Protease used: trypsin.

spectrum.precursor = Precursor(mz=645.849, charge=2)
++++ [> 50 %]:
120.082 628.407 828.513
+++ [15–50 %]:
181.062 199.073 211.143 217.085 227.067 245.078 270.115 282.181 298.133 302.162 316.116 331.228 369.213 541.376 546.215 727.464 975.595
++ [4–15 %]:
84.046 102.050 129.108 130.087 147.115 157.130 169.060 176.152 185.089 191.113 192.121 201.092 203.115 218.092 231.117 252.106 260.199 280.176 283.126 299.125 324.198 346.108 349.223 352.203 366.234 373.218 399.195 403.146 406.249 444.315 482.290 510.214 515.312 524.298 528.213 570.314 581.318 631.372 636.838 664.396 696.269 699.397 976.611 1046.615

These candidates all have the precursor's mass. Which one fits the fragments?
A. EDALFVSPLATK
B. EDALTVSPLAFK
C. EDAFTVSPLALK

C. Matching the b and y ions to the spectrum gives 6 for A, 6 for B and 13 for C.

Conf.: confident
Fragment assignments:
84.046 Imm-E-H2O
120.082 Imm-F
130.087 y1-NH3
147.115 y1
185.089 int SP
211.143 int PL
217.085 a2
218.092 a2 isotope
227.067 b2-H2O
245.078 b2
260.199 y2
282.181 int PLA
316.116 b3
331.228 y3
369.213 int SPLA
406.249 y8-NH3^2
444.315 y4
515.312 y10-NH3^2
541.376 y5
546.215 b5-H2O
581.318 y11^2
628.407 y6
636.838 prec-H2O^2
727.464 y7
828.513 y8
975.595 y9
976.611 y9 isotope
1046.615 y10